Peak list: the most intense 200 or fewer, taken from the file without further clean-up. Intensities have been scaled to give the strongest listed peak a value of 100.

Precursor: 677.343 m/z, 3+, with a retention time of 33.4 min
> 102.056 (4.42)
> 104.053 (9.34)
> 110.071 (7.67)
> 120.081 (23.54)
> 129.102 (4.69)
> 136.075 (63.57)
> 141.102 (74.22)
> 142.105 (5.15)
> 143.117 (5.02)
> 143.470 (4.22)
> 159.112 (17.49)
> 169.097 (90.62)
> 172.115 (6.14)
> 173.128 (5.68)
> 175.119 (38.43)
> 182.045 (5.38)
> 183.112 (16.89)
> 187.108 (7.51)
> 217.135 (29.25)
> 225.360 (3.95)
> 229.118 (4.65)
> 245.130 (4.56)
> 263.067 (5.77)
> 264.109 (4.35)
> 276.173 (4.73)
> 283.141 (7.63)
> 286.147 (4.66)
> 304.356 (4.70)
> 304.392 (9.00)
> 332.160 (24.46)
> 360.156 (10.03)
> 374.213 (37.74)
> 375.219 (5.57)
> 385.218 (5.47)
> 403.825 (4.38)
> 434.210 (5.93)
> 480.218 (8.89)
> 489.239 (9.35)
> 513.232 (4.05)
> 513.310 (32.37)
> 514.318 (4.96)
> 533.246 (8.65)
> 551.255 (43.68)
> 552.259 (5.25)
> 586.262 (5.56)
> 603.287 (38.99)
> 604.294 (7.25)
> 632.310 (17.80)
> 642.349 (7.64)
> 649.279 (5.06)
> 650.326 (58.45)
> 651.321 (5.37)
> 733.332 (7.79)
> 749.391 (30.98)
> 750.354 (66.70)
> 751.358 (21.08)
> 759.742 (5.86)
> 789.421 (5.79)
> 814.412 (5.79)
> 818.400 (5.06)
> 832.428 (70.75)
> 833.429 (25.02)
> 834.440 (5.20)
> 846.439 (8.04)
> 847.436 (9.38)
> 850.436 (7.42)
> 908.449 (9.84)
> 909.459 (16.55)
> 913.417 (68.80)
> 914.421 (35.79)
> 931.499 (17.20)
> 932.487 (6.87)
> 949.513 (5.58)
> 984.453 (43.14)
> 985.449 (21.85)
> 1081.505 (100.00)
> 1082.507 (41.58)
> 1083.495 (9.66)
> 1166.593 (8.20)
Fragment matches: [(175.119, "y1"), (374.213, "y3"), (489.239, "y4"), (603.287, "y5"), (750.354, "y6"), (913.417, "y7"), (984.453, "y8"), (1081.505, "y9"), (229.118, "b2"), (480.218, "b4"), (551.255, "b5"), (650.326, "b6"), (749.391, "b7"), (850.436, "b8"), (949.513, "b9"), (286.147, "y2-NH3"), (586.262, "y5-NH3"), (733.332, "y6-NH3"), (533.246, "b5-H2O"), (632.310, "b6-H2O"), (832.428, "b8-H2O"), (931.499, "b9-H2O"), (932.487, "b9-NH3"), (102.056, "a1"), (141.102, "internal-PA-CO"), (169.097, "internal-PA"), (332.160, "internal-PAY"), (110.071, "H immonium"), (120.081, "F immonium"), (136.075, "Y immonium"), (142.105, "internal-PA-CO isotope"), (375.219, "y3 isotope"), (552.259, "b5 isotope"), (604.294, "y5 isotope"), (751.358, "y6 isotope"), (833.429, "b8-H2O isotope"), (834.440, "b8-H2O 2nd isotope"), (914.421, "y7 isotope"), (985.449, "y8 isotope"), (1082.507, "y9 isotope")]
Candidate sequences:
* EVNHAVVTVPAYFNDAQR, 99%
Formula: C90H136N26O28
Matched intensity: 78%
Residues the ladder does not order: E1-V2, N3-H4, A16-Q17

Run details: The sample was sourced from Prorocentrum donghaiense. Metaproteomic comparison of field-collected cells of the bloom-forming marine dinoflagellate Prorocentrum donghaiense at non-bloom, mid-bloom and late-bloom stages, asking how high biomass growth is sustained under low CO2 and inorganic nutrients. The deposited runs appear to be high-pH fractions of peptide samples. Sample details: material: cells (field phytoplankton); setting: coastal sea, dinoflagellate bloom area; extract: tryptic peptides, high-pH reversed-phase fraction. Cleavage enzyme: trypsin. Spectra were recorded on Q Exactive HF using HCD fragmentation.